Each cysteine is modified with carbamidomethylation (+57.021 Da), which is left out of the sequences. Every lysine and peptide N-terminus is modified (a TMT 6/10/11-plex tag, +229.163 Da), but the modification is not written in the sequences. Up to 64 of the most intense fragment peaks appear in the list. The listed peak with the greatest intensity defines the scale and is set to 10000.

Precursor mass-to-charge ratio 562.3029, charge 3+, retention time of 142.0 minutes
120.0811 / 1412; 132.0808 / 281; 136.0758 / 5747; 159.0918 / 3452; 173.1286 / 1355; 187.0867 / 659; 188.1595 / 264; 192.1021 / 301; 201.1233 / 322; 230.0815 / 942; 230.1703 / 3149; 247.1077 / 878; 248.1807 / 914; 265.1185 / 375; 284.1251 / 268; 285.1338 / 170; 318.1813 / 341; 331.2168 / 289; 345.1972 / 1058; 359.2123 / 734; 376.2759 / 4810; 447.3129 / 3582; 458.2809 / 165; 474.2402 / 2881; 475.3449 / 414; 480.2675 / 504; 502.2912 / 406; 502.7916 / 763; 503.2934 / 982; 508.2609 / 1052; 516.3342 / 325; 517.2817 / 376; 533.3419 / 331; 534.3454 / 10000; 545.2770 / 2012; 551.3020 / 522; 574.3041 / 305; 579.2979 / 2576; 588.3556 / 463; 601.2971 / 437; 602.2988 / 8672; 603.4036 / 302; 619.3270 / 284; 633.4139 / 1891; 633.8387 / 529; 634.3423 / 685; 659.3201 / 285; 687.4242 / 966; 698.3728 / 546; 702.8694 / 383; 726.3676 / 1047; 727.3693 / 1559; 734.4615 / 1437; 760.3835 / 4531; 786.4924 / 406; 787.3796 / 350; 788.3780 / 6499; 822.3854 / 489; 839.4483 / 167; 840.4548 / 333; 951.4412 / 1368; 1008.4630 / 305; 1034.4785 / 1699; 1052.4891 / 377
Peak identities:
ion	m/z
Imm-Y	136.0758
Imm-W	159.0918
internal-TV-28	173.1286
internal-TV	201.1233
intact tag	230.1703
internal-YT-18	247.1077
internal-YT	265.1185
a1	331.2168
b1	359.2123
y1	376.2759
y2	447.3129
b2	474.2402
y3-18	516.3342
a3	517.2817
y3	534.3454
b3	545.2770
a4	574.3041
b4	602.2988
y4	633.4139
y5	734.4615
a5	760.3835
b5	788.3780
b6	951.4412
b7-18	1034.4785
b7	1052.4891
Best candidate: EDAGWYTVSAK - confident
PTMs: only the fixed ones; Error: -0.3 ppm; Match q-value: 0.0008
Probable second peptide in the scan: DYAFIHFDERDGAVK [z=4] - y2 475.3449, b2 508.2609, b3 579.2979, y4 603.4036, b4 726.3676, b5 839.4483

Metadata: The sample was taken from Homo sapiens. Recorded for this sample: material: lung tissue; clinical group: never-smoker lung adenocarcinoma without EGFR or ALK alteration; extract: tryptic peptides, high-pH reversed-phase fraction, global proteome; fraction: 12. Protein digestion was performed with trypsin. Acquired on Q Exactive with HCD.